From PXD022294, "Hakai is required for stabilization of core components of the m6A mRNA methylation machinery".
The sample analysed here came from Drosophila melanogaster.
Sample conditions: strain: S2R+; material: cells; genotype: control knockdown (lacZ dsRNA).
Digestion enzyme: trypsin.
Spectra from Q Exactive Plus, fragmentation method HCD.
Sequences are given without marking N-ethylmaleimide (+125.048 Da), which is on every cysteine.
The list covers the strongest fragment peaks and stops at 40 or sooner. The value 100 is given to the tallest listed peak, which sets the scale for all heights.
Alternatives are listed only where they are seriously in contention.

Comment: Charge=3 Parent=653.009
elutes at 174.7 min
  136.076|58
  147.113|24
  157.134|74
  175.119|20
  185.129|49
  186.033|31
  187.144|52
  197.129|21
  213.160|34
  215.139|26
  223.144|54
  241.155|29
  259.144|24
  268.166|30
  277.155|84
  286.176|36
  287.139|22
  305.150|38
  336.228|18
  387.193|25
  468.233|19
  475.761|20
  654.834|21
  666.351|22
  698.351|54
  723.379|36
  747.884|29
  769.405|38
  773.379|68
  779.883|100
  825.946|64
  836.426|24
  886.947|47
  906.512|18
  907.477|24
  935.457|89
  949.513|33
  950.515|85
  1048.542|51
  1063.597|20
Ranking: {"ALTLYSLM[Oxidation]LPDYRQEK": "99%"}
PTMs: oxidation on M8; Calculated mass: 1956.0026 Da; Share of listed intensity explained: 59%; Residues the ladder does not order: A1-L2, L7-M8, P10-D11, Y12-E15
Annotated peaks: 136.076 -> imm. Y | 147.113 -> y1 | 157.134 -> a2 | 185.129 -> b2 | 187.144 -> internal LT-CO | 197.129 -> internal LT-H2O | 215.139 -> internal LT | 268.166 -> b3-H2O | 277.155 -> internal LY | 286.176 -> b3 | 468.233 -> y7++ | 654.834 -> y10++ | 666.351 -> y11-CH4SO++ | 698.351 -> y11++ | 723.379 -> y5 | 747.884 -> y12-CH4SO++ | 779.883 -> y12++ | 836.426 -> y13++ | 886.947 -> y14++ | 935.457 -> y7 | 1048.542 -> y8